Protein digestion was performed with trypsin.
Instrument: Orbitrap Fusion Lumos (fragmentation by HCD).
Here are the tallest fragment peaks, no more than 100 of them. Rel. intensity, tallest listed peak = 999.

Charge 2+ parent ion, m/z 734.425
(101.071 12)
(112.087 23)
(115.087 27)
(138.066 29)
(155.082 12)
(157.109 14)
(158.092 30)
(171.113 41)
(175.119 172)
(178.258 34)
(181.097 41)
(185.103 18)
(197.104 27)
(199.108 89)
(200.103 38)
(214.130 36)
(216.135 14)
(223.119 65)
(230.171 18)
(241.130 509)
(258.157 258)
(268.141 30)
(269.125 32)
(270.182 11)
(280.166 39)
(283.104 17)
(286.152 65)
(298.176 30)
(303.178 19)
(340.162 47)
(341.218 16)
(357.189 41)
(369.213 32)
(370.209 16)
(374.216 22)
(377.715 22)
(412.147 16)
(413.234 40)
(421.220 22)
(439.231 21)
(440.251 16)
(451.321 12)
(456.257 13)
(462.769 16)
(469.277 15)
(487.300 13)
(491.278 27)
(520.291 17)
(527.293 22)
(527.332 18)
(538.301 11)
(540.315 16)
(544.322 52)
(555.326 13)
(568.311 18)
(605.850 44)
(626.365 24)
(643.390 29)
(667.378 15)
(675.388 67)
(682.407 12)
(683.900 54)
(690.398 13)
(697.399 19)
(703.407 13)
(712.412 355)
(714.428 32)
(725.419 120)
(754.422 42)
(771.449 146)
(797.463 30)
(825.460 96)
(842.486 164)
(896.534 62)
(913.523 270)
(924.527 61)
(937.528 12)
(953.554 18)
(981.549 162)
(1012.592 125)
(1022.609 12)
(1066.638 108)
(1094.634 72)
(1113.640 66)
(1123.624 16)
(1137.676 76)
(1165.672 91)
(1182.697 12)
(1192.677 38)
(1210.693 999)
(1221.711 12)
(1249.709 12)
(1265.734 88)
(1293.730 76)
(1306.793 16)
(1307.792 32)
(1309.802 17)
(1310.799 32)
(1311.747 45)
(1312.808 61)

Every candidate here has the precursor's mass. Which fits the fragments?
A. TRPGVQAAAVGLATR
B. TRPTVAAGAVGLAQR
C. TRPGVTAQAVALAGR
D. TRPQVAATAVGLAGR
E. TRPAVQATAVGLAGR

Candidate B, TRPTVAAGAVGLAQR. Count of matched b and y ions: 8 for A, 31 for B, 12 for C, 12 for D and 12 for E.

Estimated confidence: very strong
Fragment assignments:
Q immonium 101.071
R-NH3 immonium 112.087
y1-H2O 157.109
y1-NH3 158.092
internal VA 171.113
y1 175.119
internal PT-H2O 181.097
internal PT 199.108
internal AQ 200.103
b2-NH3 241.130
b2 258.157
internal VGL 270.182
internal PTV-H2O 280.166
y2-NH3 286.152
internal PTV 298.176
y2 303.178
internal AVGL 341.218
y3-NH3 357.189
internal PTVA 369.213
internal GLAQ 370.209
y3 374.216
b8(2+) 377.715
b9(2+) 413.234
b4-NH3 439.231
internal PTVAA 440.251
b4 456.257
b10(2+) 462.769
y4 487.300
b11(2+) 491.278
y5-NH3 527.293
a5 527.332
b5-NH3 538.301
y5 544.322
b5 555.326
y13(2+) 605.850
b6 626.365
y6 643.390
y14-NH3(2+) 675.388
y14(2+) 683.900
b7 697.399
y7 714.428
precursor-H2O(2+) 725.419
b8 754.422
y8 771.449
a9 797.463
b9 825.460
y9 842.486
a10 896.534
y10 913.523
b10 924.527
a11 953.554
b11 981.549
y11 1012.592
a12 1066.638
b12 1094.634
y12 1113.640
a13 1137.676
b13 1165.672
y13-H2O 1192.677
y13 1210.693
a14 1265.734
b14 1293.730